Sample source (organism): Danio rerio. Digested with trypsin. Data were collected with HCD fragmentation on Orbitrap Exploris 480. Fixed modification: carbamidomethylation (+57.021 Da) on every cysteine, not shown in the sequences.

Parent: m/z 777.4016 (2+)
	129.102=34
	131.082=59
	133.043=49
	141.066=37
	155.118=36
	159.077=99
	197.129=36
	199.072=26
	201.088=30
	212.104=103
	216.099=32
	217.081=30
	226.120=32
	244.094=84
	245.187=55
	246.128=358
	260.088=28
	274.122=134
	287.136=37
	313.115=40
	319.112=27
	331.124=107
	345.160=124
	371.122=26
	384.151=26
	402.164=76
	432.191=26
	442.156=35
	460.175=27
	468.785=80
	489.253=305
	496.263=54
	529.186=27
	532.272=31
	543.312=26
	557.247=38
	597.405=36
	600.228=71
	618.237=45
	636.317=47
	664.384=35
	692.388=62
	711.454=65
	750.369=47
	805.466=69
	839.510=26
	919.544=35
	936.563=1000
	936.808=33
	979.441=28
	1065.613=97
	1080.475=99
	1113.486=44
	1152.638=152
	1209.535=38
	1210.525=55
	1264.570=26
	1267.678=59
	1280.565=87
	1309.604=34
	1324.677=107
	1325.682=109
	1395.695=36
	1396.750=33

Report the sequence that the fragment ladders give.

Charge 2+ and m/z 777.4016 put the neutral mass of the precursor at 1552.789 Da.

Series: y; read from: C-terminus; start: water plus a proton (19.018):
y2 245.187: +226.169 = perhaps L/I + L/I
y? 597.405: +352.218 = a stretch that the mass alone does not identify
y? 711.454: +114.049 = N
y? 839.510: +128.056 = Q
y? 936.563: +97.053 = P
y? 1065.613: +129.050 = E
y? 1152.638: +87.025 = S
y? 1267.678: +115.040 = D
Step from the last y ion to MH+: 286.12 = a stretch that the mass alone does not identify

b series from the N-terminal end, starting value H+ (1.007):
b2 159.077: +158.070 = a gap that fits A + S, or G + T (order open)
b? 287.136: +128.059 = a gap that fits Q, or A + G (order open)
b? 402.164: +115.028 = D
b? 618.237: +216.073 = a gap that fits D + T, or E + S (order open)
b? 1113.486: +495.249 = a stretch that the mass alone does not identify
b? 1210.525: +97.039 = P
b? 1309.604: +99.079 = V
How far from the last b ion to MH+ minus water? 226.18 = perhaps L/I + L/I

Across the two ladders, b 1113.486 to the complement of y 597.405: 156.09 = R

Putting the steps together: <gap 158.070><gap 128.059>DSEPQNRPV<gap 226.169>. This is not a full sequence.

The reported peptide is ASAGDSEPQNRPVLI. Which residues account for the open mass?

The gap of 158.070 is AS, calculated 158.069.
The gap of 128.059 is AG, calculated 128.059.
The gap of 226.169 is LI, calculated 226.168.
The peptide's calculated mass is 1552.785 Da.

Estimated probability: 0.99
Interpreted peaks:
* 131.082 = a2
* 141.066 = b2-H2O
* 159.077 = b2
* 197.129 = internal PV
* 199.072 = internal SE-H2O
* 212.104 = b3-H2O
* 216.099 = internal SAG
* 217.081 = internal SE
* 226.120 = internal PQ
* 244.094 = internal AGD
* 245.187 = y2
* 260.088 = internal GDS
* 287.136 = b4
* 331.124 = internal SAGD
* 384.151 = b5-H2O
* 402.164 = b5
* 468.785 = y8 2+
* 496.263 = internal PQNR
* 557.247 = b11 2+
* 597.405 = y5
* 600.228 = b7-H2O
* 618.237 = b7
* 692.388 = internal PQNRPV
* 711.454 = y6
* 839.510 = y7
* 919.544 = y8-NH3
* 936.563 = y8
* 1065.613 = y9
* 1113.486 = b11
* 1152.638 = y10
* 1210.525 = b12
* 1267.678 = y11
* 1309.604 = b13
* 1324.677 = y12
* 1325.682 = y12 13C